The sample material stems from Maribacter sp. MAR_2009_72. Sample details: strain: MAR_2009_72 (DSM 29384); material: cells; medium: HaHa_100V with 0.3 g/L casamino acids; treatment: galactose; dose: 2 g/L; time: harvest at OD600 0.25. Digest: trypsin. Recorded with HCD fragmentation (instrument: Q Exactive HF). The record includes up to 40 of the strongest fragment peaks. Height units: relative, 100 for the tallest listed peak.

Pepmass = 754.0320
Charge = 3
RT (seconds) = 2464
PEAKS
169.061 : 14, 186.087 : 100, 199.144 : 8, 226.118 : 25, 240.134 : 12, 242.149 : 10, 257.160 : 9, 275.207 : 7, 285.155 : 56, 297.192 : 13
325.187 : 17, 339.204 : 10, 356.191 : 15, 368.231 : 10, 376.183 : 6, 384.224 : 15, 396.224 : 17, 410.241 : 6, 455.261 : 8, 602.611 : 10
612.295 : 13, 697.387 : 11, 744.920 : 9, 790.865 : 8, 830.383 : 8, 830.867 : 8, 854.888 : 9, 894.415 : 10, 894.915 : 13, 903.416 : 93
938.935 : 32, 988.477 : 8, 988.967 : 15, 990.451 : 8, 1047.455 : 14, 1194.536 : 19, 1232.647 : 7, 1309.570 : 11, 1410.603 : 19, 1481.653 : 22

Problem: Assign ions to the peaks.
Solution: 376.183 -> y3 +NDK; 990.451 -> y9; 1047.455 -> y10 +G; 1194.536 -> y11 +F; 1309.570 -> y12 +D; 1410.603 -> y13 +T; 1481.653 -> y14 +A; 790.865 -> y15 2+ +V; 854.888 -> y17 2+ +GA; 903.416 -> y18 2+ +P; 938.935 -> y19 2+ +A; 988.477 -> y20 2+ +V; 186.087 -> b2 +AN; 285.155 -> b3 +V; 384.224 -> b4 +V; 455.261 -> b5 +A; 894.415 -> y18-H2O 2+; 894.915 -> y18-NH3 2+; 169.061 -> b2-NH3; 257.160 -> a3; 199.144 -> internal VV; 226.118 -> internal APG; 242.149 -> internal AVA; 325.187 -> internal VAPG; 396.224 -> internal PGAVA

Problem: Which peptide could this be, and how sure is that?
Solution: ANVVAPGAVATDFGGGENKENDK
Est. probability: 0.99
Other candidates: nothing close

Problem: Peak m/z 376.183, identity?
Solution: At m/z 376.183 the ion is y3, which denotes the last 3 residues (NDK), charge 1+.

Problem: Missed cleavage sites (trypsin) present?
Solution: The sequence shows 1: after K19.

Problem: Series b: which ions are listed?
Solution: b2, b3, b4 and b5.